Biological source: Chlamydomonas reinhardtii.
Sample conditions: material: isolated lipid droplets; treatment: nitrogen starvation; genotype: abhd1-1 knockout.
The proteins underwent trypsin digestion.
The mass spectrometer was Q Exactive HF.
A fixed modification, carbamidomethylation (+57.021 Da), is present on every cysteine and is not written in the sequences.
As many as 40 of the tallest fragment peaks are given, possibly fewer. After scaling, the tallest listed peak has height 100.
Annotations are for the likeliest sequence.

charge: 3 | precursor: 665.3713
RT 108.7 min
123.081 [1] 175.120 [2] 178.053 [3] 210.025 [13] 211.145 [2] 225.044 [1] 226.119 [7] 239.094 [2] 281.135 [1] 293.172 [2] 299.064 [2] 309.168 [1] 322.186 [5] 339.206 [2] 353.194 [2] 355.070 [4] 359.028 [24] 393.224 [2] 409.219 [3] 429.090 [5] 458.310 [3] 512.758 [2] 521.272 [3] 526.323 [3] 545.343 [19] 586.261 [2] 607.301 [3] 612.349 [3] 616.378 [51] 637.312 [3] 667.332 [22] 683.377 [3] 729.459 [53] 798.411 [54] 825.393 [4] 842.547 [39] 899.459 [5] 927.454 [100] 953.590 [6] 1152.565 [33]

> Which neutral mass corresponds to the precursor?
The value is 1993.092 Da, the product of (m/z − 1.00728) and 3.

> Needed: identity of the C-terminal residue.
That is arginine (R).

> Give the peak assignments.
175.120: y1 +R, 458.310: y4 +GIL, 545.343: y5 +S, 616.378: y6 +A, 729.459: y7 +I, 842.547: y8 +L, 612.349: b6, 683.377: b7 +A, 798.411: b8 +D, 927.454: b9 +E, 512.758: b10++ +P, 1152.565: b11 +Q, 899.459: a9, 226.119: internal PQ, 339.206: internal PQL

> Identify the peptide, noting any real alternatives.
VLDRGAADEPQLIASGILR
Certainty: 99%

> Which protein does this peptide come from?
Uncharacterized protein (CHLRE_18g749397v5, A0A2K3CNJ8), residues 22 to 40.

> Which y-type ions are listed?
y1, y4, y5, y6, y7 and y8.